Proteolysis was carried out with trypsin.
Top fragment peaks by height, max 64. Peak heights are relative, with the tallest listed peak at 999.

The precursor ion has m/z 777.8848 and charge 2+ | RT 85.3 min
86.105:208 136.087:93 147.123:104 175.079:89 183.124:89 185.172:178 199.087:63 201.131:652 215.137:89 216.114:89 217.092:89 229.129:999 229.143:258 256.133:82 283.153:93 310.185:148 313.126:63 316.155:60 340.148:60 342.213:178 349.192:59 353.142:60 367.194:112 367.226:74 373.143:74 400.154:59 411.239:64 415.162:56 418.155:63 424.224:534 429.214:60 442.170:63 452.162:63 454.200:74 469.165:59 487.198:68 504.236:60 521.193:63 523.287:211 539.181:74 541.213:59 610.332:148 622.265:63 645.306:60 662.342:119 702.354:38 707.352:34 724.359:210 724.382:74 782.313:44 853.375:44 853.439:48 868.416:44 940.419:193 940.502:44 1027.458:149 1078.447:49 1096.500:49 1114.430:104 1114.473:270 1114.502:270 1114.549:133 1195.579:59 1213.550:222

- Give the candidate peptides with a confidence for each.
  VEIVSSSENSVGGYK
Match probability: 99%

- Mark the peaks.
  y3 at 367.194, SSEN internal at 418.155, y4 at 424.224, y5 at 523.287, b7 at 702.354, y7 at 724.359, y9 at 940.419, y10 at 1027.458, y11-H2O at 1096.500, y11 at 1114.502, y12-H2O at 1195.579, y12 at 1213.550